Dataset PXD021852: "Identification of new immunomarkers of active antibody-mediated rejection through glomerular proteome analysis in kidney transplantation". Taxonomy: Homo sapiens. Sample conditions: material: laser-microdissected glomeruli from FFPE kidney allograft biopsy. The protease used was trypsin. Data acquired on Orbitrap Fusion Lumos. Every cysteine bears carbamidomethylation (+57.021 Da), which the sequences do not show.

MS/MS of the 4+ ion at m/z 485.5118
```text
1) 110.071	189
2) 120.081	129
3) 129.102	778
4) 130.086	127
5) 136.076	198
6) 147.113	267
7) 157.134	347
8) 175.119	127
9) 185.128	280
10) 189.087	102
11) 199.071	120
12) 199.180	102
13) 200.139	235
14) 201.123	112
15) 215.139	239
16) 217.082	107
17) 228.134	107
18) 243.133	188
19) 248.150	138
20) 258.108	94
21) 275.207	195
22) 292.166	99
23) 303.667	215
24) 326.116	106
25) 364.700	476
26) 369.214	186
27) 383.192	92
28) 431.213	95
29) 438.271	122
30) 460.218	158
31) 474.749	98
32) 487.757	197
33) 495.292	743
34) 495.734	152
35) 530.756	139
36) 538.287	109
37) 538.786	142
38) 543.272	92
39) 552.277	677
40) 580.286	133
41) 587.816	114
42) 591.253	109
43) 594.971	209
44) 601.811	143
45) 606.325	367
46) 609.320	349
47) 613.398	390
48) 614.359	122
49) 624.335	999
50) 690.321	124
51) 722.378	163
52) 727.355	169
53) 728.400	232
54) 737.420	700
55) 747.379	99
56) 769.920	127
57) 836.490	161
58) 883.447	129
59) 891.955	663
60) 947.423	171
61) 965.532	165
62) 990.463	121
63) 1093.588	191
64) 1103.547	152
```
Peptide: LAS[Dehydrated]ELNHVQEVLEGYKK
Reliability: about even
Other candidates: LASE[Dehydrated]LNHVQEVLEGYKK - less likely
Marked peaks, assuming the first: 624.335 (y5) | 129.102 (y1-18) | 495.292 (y4) | 737.420 (y6) | 552.277 (b10^2+) | 606.325 (y5-18) | 609.320 (y16^3+) | 157.134 (a2) | 185.128 (b2) | 147.113 (y1) | 215.139 (internal EL-28) | 200.139 (internal LN-28) | 303.667 (y5-18^2+) | 136.076 (Y immonium) | 487.757 (b9^2+) | 275.207 (y2) | 1093.588 (y9) | 110.071 (H immonium) | 243.133 (internal EL) | 369.214 (y6^2+) | 965.532 (y8) | 722.378 (y12^2+) | 836.490 (y7) | 1103.547 (b10) | 601.811 (b11^2+) | 538.786 (y9-17^2+) | 248.150 (y4^2+) | 769.920 (y13-18^2+) | 130.086 (y1-17) | 438.271 (y3) | 199.071 (internal S[Dehydrated]E) | 538.287 (y9-18^2+) | 228.134 (internal LN) | 292.166 (internal YK) | 747.379 (b7) | 258.108 (internal QE) | 383.192 (b4) | 543.272 (b10-18^2+)